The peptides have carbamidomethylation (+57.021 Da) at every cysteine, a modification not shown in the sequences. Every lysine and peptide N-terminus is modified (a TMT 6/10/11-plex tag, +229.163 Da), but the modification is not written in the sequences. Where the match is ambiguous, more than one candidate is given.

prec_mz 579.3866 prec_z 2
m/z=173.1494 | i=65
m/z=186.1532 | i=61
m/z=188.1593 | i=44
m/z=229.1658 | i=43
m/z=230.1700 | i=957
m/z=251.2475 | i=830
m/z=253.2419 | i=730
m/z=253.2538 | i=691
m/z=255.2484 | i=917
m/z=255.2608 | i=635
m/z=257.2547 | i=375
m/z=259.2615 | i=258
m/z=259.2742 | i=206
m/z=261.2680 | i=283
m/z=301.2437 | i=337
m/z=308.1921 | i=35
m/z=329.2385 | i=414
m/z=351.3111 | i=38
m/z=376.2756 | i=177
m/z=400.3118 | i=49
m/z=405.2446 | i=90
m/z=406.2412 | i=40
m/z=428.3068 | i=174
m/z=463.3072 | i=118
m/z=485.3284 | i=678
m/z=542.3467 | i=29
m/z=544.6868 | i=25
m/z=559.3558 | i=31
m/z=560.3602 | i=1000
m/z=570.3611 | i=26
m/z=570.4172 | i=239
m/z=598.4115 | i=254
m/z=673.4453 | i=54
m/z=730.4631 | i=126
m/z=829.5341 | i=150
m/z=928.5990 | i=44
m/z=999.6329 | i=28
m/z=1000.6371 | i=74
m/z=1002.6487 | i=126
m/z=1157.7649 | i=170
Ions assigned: 376.28 is y1 +K | 463.31 is y2 +S | 560.36 is y3 +P | 673.45 is y4 +I | 730.46 is y5 +G | 829.53 is y6 +V | 329.24 is b1 +V | 428.31 is b2 +V | 485.33 is b3 +G | 598.41 is b4 +I | 542.35 is y3-H2O | 301.24 is a1 | 400.31 is a2 | 570.42 is a4 | 1157.76 is precursor | 230.17 is tag ion
Peptide matches:
1) VVGIPSK [confident, 99%]
Formula: C48[13C]8H98N10[15N]2O13; Theoretical neutral mass: 1156.7585 Da; Share of listed intensity explained: 46%; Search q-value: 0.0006; Precursor neutral mass: 1156.759 Da; Residues whose order the peaks leave open: none

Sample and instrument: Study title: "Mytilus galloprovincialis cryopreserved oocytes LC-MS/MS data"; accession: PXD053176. Species: Mytilus galloprovincialis. Conditions of this sample: material: oocytes; multiplexed conditions: seawater control, DMSO 1.5 M, ethylene glycol 1.5 M, each cryoprotectant with flash freezing or monitored slow freezing; fraction: 7. Cleaved with trypsin. Note that the instrument was LTQ Orbitrap Elite.